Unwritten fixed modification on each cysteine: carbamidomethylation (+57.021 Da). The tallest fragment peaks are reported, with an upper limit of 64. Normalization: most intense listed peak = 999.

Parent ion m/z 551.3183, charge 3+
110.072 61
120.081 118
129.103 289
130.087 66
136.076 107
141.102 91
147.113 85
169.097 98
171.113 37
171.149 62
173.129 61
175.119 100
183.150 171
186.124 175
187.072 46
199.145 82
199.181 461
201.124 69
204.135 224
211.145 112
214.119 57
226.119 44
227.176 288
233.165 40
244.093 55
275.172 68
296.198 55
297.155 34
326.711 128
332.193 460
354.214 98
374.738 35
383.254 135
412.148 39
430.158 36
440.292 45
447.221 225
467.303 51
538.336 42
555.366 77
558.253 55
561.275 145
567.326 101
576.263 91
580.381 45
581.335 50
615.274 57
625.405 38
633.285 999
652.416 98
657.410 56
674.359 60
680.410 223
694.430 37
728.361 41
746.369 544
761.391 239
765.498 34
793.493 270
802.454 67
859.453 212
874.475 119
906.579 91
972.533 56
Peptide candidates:
1. LPAGKNVLLLGEDGAGK - high
Elemental formula: C73H126N20O23
Theoretical neutral mass: 1650.9305 Da
Precursor mass error: +1.6 ppm
Share of listed intensity explained: 74%
From protein: Cytoplasmic dynein 1 light intermediate chain 1 (DYNC1LI1, Q9Y6G9)
Species: Homo sapiens
Order taken from the database: L1-P2, A3-K5, N6-V7
Fragment annotation: {"129.103": "y(1)-H2O", "130.087": "y(1)-NH3", "141.102": "int. PA-CO", "147.113": "y(1)", "169.097": "int. PA", "171.113": "int. LG", "183.150": "a(2)", "186.124": "y(2)-H2O", "187.072": "int. GE", "199.181": "int. LL-CO", "204.135": "y(2)", "211.145": "b(2)", "214.119": "int. NV", "226.119": "int. PAG", "227.176": "int. LL", "244.093": "int. DGA", "275.172": "y(3)", "332.193": "y(4)", "354.214": "int. PAGK", "447.221": "y(5)", "467.303": "b(5)", "558.253": "y(6)-H2O", "567.326": "int. PAGKNV", "576.263": "y(6)", "615.274": "y(7)-H2O", "633.285": "y(7)", "652.416": "a(7)", "680.410": "b(7)", "728.361": "y(8)-H2O", "746.369": "y(8)", "765.498": "a(8)", "793.493": "b(8)", "859.453": "y(9)", "906.579": "b(9)", "972.533": "y(10)"}

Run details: Derived from Homo sapiens. Protease for the digest: trypsin. Fragmentation was done with HCD.